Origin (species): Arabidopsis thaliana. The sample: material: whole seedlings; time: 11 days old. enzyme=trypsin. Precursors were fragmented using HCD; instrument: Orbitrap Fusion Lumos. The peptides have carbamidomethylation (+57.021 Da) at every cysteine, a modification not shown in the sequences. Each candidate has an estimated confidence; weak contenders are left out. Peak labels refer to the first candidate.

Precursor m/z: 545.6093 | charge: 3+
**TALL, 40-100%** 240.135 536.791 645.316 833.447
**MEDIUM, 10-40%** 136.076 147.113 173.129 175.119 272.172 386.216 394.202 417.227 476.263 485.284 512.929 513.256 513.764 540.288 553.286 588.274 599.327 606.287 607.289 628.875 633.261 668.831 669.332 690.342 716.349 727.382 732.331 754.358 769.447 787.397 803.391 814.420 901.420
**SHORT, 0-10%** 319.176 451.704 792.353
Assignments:
147.113 y1+
394.202 y8++
476.263 b5+
607.289 y13-NH3++
690.342 y7+
787.397 y8+
Peptide call: HPVAAPTSSPDANAATK [0.90]
Modifications: none; Formula: C69H111N21O25; Precursor error: +0.0 ppm; Matched intensity: 13%; Cleavages seen: 4 of 16; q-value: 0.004; Precursor neutral mass: 1633.806 Da; Residues whose order the peaks leave open: H1-A5, P6-S9, D11-T16